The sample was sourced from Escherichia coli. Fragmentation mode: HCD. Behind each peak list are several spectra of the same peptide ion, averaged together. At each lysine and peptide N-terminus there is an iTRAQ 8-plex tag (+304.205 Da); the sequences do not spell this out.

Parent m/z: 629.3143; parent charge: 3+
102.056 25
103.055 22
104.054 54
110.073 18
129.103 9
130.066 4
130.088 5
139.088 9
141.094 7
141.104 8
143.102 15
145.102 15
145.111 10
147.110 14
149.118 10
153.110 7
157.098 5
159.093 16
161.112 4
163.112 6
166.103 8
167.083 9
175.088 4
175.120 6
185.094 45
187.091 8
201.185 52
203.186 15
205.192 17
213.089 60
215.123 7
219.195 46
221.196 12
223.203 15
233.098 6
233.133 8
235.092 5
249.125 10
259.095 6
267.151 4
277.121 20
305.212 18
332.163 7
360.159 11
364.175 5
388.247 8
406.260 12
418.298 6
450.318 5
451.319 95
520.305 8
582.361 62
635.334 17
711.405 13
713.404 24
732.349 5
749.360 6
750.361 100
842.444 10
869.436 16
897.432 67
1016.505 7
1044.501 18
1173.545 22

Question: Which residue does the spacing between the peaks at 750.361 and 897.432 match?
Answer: The observed gap, 147.071, agrees with the residue mass of phenylalanine (F), 147.068.

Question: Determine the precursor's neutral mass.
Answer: 1884.921 Da, where the mass equals 3 times (m/z − 1.00728).

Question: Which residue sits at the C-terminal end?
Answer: Lysine, written K.

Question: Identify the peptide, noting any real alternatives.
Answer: TNDDFFEMMK 0.99

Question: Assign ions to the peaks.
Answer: y1 = 451.319; y2 = 582.361; y3 = 713.404; y4 = 842.444; b1 = 406.260; b2 = 520.305; b3 = 635.334; b4 = 750.361; b5 = 897.432; b6 = 1044.501; b7 = 1173.545; b4-H2O = 732.349; a5 = 869.436; a6 = 1016.505; internal FE-CO = 249.125; internal FE = 277.121; imm. E = 102.056; imm. M = 104.054; intact tag = 305.212

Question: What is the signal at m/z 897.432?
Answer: m/z 897.432 is identified as b5, representing the first 5 residues (TNDDF), charge 1+.

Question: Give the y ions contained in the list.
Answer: y1, y2, y3 and y4.

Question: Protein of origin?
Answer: Transcription termination factor Rho (rho, P0AG30), residues 408 to 417.